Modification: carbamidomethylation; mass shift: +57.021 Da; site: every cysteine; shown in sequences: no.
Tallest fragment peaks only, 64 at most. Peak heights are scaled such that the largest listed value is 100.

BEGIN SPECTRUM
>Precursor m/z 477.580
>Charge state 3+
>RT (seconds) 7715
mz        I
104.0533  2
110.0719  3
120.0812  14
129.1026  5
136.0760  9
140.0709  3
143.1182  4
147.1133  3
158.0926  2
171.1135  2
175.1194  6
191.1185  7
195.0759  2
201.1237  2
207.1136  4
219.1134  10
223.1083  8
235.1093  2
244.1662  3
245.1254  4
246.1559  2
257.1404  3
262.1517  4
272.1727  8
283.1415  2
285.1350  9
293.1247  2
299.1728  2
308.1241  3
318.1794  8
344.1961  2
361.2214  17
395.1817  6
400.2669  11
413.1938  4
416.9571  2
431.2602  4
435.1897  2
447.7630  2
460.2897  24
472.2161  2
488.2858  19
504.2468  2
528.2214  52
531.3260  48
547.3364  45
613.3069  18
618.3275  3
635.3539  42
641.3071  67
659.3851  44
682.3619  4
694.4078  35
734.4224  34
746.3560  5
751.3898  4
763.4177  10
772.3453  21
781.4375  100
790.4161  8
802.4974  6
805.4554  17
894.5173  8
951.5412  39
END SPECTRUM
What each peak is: 175.1194 [y1], 262.1517 [y2], 361.2214 [y3], 460.2897 [y4], 531.3260 [y5], 659.3851 [y6], 285.1350 [b2], 413.1938 [b3], 528.2214 [b4], 641.3071 [b5], 772.3453 [b6], 158.0926 [y1-NH3], 245.1254 [y2-NH3], 344.1961 [y3-NH3], 395.1817 [b3-H2O], 257.1404 [a2], 613.3069 [a5], 143.1182 [internal-AV-CO], 171.1135 [internal-AV], 299.1728 [internal-QAV], 504.2468 [internal-FQDL], 104.0533 [M immonium], 110.0719 [H immonium], 120.0812 [F immonium]
ID: HFQDLMQAVVSR
P(correct): 99%
Next best: none
Calculated monoisotopic mass: 1429.7136 Da; Matched intensity: 43%; Bond coverage: 10 of 11; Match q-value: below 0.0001

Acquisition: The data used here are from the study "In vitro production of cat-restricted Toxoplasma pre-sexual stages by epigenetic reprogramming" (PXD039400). The study's record names Homo sapiens and Toxoplasma gondii RH. Proteins were subjected to digestion with trypsin. MS/MS acquired on Q Exactive HF.